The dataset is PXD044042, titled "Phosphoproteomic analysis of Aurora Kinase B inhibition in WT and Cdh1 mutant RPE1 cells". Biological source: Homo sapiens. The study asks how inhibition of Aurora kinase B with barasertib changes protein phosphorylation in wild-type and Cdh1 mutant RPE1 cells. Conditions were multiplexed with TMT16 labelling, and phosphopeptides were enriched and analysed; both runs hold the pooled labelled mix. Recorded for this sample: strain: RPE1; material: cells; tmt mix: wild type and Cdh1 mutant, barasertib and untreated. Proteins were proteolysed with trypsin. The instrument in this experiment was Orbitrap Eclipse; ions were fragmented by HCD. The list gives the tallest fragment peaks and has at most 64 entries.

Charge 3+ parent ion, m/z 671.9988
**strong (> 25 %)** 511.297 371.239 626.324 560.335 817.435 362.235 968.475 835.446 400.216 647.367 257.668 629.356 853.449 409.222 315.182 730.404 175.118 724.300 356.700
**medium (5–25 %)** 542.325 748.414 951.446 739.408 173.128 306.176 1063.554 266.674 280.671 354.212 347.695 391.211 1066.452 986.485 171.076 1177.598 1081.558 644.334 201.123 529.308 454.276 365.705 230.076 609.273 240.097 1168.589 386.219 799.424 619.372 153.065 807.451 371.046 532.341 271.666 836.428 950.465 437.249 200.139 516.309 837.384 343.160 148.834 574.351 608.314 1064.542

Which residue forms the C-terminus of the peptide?
The residue is arginine (R).

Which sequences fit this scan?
{"(+304.21)-GPTSTSIDNIDGT(+79.97)PVR": "confident"}

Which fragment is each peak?
y1: 175.118
y3: 371.239
y5: 609.273
y6: 724.300
y7: 837.384
y9: 1066.452
b1: 362.235
b3: 560.335
b4: 647.367
b5: 748.414
b6: 835.446
b8: 1063.554
b9: 1177.598
y3-NH3: 354.212
y4-H3PO4: 454.276
y5-H3PO4: 511.297
y6-H3PO4: 626.324
y7-H3PO4: 739.408
y8-H3PO4: 853.449
y9-H3PO4: 968.475
y10-H3PO4: 1081.558
y11-H3PO4: 1168.589
b3-H2O: 542.325
b4-H2O: 629.356
b5-H2O: 730.404
b6-H2O: 817.435
a3: 532.341
a4: 619.372
a6: 807.451
int SI-CO: 173.128
int SI: 201.123
int DN: 230.076
int IDN: 343.160

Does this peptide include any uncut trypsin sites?
No missed cleavages.

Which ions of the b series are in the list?
b1, b3, b4, b5, b6, b8 and b9.

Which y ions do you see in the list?
y1, y3, y5, y6, y7 and y9.

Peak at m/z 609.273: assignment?
Peak at m/z 609.273, assigned y5: the last 5 residues (GTPVR), charge 1+.